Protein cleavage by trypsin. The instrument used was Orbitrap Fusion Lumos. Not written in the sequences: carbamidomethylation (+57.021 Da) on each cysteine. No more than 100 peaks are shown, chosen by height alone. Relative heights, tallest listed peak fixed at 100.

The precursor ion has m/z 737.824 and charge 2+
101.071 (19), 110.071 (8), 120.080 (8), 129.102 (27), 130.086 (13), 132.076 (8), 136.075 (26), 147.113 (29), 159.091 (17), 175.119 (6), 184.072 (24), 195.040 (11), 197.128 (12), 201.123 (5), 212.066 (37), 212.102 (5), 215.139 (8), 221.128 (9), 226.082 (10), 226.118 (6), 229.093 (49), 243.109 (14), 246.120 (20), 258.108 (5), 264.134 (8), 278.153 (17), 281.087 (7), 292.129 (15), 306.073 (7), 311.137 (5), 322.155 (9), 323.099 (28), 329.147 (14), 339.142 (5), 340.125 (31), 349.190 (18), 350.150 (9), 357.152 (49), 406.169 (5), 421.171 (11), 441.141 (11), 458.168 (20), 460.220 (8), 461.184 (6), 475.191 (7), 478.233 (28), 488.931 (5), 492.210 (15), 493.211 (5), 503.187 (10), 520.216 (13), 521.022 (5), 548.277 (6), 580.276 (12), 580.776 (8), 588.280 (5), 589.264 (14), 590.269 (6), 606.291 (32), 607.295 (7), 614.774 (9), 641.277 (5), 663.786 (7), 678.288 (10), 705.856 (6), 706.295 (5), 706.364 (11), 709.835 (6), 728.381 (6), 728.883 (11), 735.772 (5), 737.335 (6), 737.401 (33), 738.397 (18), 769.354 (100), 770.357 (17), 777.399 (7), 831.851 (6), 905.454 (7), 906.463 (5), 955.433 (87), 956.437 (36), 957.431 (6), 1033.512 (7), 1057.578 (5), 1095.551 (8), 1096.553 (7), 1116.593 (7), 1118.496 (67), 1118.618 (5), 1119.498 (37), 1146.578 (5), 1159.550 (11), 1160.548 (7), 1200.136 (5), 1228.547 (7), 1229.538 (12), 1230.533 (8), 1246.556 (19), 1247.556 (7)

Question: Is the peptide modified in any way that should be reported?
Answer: No, nothing to report.

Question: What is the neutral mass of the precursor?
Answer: 1473.633 Da. Working: subtract the proton mass 1.00728 from the m/z, then multiply by 2.

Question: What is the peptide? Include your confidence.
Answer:
1. NNQYWYQEAMK, 0.99

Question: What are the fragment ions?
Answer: y6 at 769.354, y7 at 955.433, y8 at 1118.496, b2 at 229.093, b3 at 357.152, y8 13C at 1119.498, b2-NH3 at 212.066, y7 13C at 956.437, y5 at 606.291, b3-NH3 at 340.125, y1 at 147.113, y4 at 478.233, y1-H2O at 129.102, immonium Y at 136.075, y9 at 1246.556, immonium Q at 101.071, y3 at 349.190, y6 13C at 770.357, immonium W at 159.091, y2 at 278.153, internal-YQEA at 492.210, internal-QY at 292.129, internal-QEA at 329.147, internal-NQ at 243.109, y5-NH3 at 589.264, b4 at 520.216, y1-NH3 at 130.086, y9-NH3 at 1229.538, internal-YQE at 421.171, b4-NH3 at 503.187, internal-YW at 350.150, y9-H2O++ at 614.774, internal-YW-CO at 322.155, internal-QY-CO at 264.134, y4-H2O at 460.220, y9-NH3 13C at 1230.533, y9-H2O at 1228.547, y9 13C at 1247.556, y5 13C at 607.295, y5-NH3 13C at 590.269, internal-QEA-H2O at 311.137, internal-YQEA 13C at 493.211, b3-H2O at 339.142, internal-QE at 258.108, b5 at 706.295, y5-H2O at 588.280, internal-NQY at 406.169

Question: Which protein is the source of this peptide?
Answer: 4-alpha-glucanotransferase (CTM58_09695, A0A2M8TWR0), residues 702 to 712 (other genes whose proteins hold it: 13).

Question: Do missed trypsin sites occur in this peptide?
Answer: No missed sites.

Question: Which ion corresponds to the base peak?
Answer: The peak at m/z 769.354 is the ion y6, which here means the last 6 residues (YQEAMK), charge 1+.